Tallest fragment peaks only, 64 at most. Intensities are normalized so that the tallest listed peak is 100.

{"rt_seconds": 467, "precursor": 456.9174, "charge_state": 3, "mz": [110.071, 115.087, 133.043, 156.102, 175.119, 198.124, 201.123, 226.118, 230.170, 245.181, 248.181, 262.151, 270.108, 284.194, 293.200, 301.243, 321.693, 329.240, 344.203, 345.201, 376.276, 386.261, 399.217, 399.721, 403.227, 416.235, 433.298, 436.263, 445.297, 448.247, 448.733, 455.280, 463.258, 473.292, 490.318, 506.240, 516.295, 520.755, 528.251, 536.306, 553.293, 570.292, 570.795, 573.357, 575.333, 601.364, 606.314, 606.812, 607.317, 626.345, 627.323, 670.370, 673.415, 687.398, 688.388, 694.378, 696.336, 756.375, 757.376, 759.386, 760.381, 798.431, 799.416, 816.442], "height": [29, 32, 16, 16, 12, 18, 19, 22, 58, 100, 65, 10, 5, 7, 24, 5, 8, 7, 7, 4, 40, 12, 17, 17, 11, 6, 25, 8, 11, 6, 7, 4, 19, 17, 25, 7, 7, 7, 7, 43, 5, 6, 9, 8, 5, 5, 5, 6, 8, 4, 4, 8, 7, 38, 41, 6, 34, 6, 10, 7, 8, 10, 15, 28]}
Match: (tmt)-VGSK(lac)C(cam)C(cam)K(tmt) - leaning, 75% / none of these - doubtful, 25%
Interpreted peaks: 133.043 (immonium C(cam)); 230.170 (intact tag); 301.243 (a_1); 329.240 (b_1); 376.276 (y_1); 386.261 (b_2); 445.297 (a_3); 448.733 (y_4++); 455.280 (b_3-H2O); 473.292 (b_3); 520.755 (y_6++); 536.306 (y_2); 673.415 (b_4); 696.336 (y_3)

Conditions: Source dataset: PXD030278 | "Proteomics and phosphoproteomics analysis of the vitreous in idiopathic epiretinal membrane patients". Organism: Homo sapiens. Recorded for this sample: material: vitreous humor. Digestion: trypsin. Fragmentation was carried out by HCD, with Orbitrap Exploris 480 as the instrument.